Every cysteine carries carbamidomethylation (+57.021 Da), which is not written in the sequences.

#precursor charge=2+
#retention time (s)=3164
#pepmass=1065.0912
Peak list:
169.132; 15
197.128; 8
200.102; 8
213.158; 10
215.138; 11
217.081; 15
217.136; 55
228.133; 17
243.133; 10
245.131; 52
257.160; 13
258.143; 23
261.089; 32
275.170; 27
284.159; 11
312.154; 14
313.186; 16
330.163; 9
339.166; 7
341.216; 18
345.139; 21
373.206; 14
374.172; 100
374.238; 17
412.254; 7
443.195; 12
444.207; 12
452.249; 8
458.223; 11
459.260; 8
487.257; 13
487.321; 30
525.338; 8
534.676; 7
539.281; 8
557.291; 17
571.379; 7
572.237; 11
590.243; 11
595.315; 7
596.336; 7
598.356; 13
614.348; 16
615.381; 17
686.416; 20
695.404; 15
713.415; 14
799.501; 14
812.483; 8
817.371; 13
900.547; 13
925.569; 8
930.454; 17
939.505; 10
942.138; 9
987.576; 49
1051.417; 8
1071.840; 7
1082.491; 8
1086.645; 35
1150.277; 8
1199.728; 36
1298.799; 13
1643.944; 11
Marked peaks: y2 +QK 275.170, y3 +V 374.238, y4 +L 487.321, y5 +Q 615.381, y6 +A 686.416, y7 +L 799.501, y8 +T 900.547, y9 +S 987.576, y10 +V 1086.645, y11 +L 1199.728, y12 +V 1298.799, b2 +IM 245.131, b3 +E 374.172, b4 +I 487.257, b8 930.454, y2-H2O 257.160, y2-NH3 258.143, y5-NH3 598.356, a2 217.136, a4 459.260, int TL-H2O 197.128, int AQ 200.102, int VL 213.158, int TL 215.138, int SE 217.081, int QV 228.133, int EI 243.133, int ME 261.089, int EIS-H2O 312.154, int LAQ 313.186, int EIS 330.163, int QVL 341.216, int SEQ 345.139, int STLA 373.206, int AQLV 412.254, int SEQV 444.207, int ISEQ 458.223
Best candidate: IMEISEQVLVSTLAQLVQK [0.99]
Mods: none
Formula: C94H165N23O30S
Calculated mass: 2128.1813 Da
Mass error: -6.3 ppm
Intensity explained: 75%
Bond coverage: 14 of 18
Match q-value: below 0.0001
Source protein: DNA primase (dnaG, A5FIZ9)
Neutral mass: 2128.168 Da
Order not shown by the fragments: I1-M2, S5-Q7, Q18-K19

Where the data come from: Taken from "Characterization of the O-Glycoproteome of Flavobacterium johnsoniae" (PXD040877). The sample derives from Flavobacterium johnsoniae UW101. The sample: strain: UW101; material: soluble fraction; extract: SDS-PAGE gel bands, trypsin digest. Proteins were digested with trypsin. Data were collected on Orbitrap Fusion Lumos.